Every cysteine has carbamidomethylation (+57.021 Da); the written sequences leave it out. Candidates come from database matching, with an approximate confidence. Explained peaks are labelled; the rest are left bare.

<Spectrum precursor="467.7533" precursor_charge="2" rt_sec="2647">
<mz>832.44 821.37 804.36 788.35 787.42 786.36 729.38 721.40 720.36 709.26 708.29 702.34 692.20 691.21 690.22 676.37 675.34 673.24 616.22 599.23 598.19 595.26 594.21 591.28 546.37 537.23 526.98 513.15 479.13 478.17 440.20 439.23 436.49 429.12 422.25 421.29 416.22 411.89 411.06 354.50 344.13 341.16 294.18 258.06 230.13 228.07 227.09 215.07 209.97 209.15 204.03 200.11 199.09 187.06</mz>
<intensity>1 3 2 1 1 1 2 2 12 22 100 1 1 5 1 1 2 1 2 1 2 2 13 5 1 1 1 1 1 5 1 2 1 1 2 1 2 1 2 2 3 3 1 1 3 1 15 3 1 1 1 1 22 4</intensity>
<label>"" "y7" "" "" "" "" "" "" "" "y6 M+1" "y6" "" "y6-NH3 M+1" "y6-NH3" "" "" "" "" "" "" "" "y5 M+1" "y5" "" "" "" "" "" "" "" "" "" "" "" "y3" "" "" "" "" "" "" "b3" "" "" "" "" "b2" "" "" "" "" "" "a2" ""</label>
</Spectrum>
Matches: {"LINGDQFK": "confident, 99%"}
Molecular formula: C42H67N11O13
Calculated mass: 933.4920 Da
Intensity explained: 69%
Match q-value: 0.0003
From protein: Aspartate--tRNA ligase (aspS, Q601R4)
Position in protein: 401-408
Protein's organism: Mesomycoplasma hyopneumoniae
Stretches of unproven order: G4-D5, Q6-K8

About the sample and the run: Species listed for the study: Mesomycoplasma hyopneumoniae 232 and Mycoplasma feriruminatoris. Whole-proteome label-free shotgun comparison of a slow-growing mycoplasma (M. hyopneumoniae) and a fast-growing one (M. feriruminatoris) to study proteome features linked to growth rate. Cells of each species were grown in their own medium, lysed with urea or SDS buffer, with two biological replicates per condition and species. Conditions of this sample: strain: 232; material: cells; medium: Hayflick medium without glucose with 0.5% sodium pyruvate; time: 48 h growth. Enzyme: trypsin. The mass spectrometer used was LTQ Orbitrap Velos, with CID as the fragmentation method. Fragment tolerance: 0.5 m/z.